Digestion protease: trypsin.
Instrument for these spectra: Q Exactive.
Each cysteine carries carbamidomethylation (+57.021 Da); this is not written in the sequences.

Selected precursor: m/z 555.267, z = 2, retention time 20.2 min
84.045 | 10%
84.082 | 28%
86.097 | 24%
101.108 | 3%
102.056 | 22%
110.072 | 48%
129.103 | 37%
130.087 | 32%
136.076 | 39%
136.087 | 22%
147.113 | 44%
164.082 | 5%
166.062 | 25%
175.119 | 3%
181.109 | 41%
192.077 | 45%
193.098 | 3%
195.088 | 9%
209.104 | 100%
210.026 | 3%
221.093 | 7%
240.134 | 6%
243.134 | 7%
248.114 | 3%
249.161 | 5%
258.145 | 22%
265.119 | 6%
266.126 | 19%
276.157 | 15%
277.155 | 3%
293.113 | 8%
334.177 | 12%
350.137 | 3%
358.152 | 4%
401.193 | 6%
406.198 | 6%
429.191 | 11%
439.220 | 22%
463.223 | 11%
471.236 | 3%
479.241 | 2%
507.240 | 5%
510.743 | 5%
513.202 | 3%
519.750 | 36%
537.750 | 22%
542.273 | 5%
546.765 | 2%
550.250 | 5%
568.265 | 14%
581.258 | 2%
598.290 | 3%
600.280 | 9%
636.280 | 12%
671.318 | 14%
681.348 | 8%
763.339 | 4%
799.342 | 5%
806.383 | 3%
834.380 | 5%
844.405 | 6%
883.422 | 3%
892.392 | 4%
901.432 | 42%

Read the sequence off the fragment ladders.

Converting the precursor at m/z 555.267 (2+) to neutral mass gives 1108.519 Da.

y series, read from the C-terminus, starting from water plus a proton (19.018):
y1 147.113: +128.095 = K
y2 276.157: +129.044 = E
y3 439.220: +163.063 = Y
y4 568.265: +129.045 = E
y5 681.348: +113.083 = L/I
y6 844.405: +163.057 = Y
y7 901.432: +57.027 = G
From the last y ion up to MH+: 208.09 = tentatively A + H, order unknown

b series from the N-terminal end, starting value H+ (1.007):
b2 209.104: +208.097 = tentatively A + H, order unknown
b3 266.126: +57.022 = G
b4 429.191: +163.065 = Y
b5 542.273: +113.082 = L/I
b6 671.318: +129.045 = E
b7 834.380: +163.062 = Y
What is left from the last b ion to MH+ less water: 257.14 = tentatively A + W, or E + K, or R + T, order unknown

Together the steps give [208.097 Da]GYLEYEK, with each open stretch written as its mass. L stands for leucine or isoleucine, which have the same mass.

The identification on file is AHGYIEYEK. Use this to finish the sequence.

208.097 Da is AH, whose residues add up to 208.096.
Total: 1108.519 Da calculated, 1108.519 Da from the precursor.

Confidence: 0.99
Annotated peaks: 84.05 -> immonium E-H2O, 84.08 -> immonium K-NH3, 86.10 -> immonium L/I, 101.11 -> immonium K, 102.06 -> immonium E, 110.07 -> immonium H, 129.10 -> y1-H2O, 130.09 -> y1-NH3, 136.08 -> immonium Y, 147.11 -> y1, 181.11 -> a2, 193.10 -> int(GY-CO), 195.09 -> int(HG), 209.10 -> b2, 221.09 -> int(GY), 243.13 -> int(IE), 248.11 -> b3-H2O, 249.16 -> int(YI-CO), 258.15 -> y2-H2O, 265.12 -> int(EY-CO), 266.13 -> b3, 276.16 -> y2, 277.16 -> int(YI), 293.11 -> int(EY), 334.18 -> int(GYI), 358.15 -> int(HGY), 401.19 -> a4, 406.20 -> int(YIE), 429.19 -> b4, 439.22 -> y3, 463.22 -> int(GYIE), 471.24 -> int(HGYI), 510.74 -> y8-H2O²⁺, 519.75 -> y8²⁺, 542.27 -> b5, 550.25 -> y4-H2O, 568.27 -> y4, 671.32 -> b6, 681.35 -> y5, 806.38 -> a7, 834.38 -> b7, 844.41 -> y6, 883.42 -> y7-H2O, 901.43 -> y7